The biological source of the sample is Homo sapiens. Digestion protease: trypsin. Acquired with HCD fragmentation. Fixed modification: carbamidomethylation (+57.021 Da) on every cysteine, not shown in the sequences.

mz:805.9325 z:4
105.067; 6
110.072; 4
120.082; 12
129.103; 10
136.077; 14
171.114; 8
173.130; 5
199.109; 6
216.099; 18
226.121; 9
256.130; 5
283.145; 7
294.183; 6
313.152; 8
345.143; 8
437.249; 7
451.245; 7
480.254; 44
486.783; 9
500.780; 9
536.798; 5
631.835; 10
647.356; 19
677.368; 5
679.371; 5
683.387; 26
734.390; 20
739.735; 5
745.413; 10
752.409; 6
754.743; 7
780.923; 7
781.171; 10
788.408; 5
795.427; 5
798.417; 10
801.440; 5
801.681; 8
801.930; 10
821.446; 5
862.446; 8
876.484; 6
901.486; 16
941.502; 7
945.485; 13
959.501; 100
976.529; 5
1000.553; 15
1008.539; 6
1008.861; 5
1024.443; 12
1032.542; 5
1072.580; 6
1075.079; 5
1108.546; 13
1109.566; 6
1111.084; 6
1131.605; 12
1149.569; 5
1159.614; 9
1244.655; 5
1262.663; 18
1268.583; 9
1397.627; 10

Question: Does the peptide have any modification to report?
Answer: None to report.

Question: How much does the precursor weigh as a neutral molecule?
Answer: Neutral mass: 3219.701 Da; formula: (m/z − 1.00728) × 4.

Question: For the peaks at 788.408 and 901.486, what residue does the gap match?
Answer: That is a gap of 113.078, so it matches leucine or isoleucine (L/I) (residue mass 113.084).

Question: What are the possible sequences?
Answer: TPGGAKEFLVPSREPGKFYSLPQSPQQFK
Probability: 0.99

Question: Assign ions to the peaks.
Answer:
* 120.082 = F immonium
* 129.103 = y1-H2O
* 136.077 = Y immonium
* 171.114 = a2
* 199.109 = b2
* 216.099 = int. QS
* 226.121 = int. PQ
* 256.130 = b3
* 294.183 = y2
* 313.152 = b4
* 451.245 = b9^2
* 480.254 = y8^2
* 500.780 = b10^2
* 536.798 = y9^2
* 647.356 = y5
* 734.390 = y6
* 754.743 = b21^3
* 788.408 = b8
* 801.681 = precursor-NH3^4
* 801.930 = precursor-NH3^4+i
* 862.446 = y7
* 876.484 = b17^2
* 901.486 = b9
* 941.502 = y8-H2O
* 959.501 = y8
* 1000.553 = b10
* 1072.580 = y9
* 1075.079 = b20^2
* 1111.084 = y19^2
* 1131.605 = b21^2
* 1159.614 = y10

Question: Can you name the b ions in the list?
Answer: b2, b3, b4, b8, b9, b10, b17, b20 and b21.

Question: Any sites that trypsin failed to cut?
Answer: 3 missed: after K6, R13 and K17.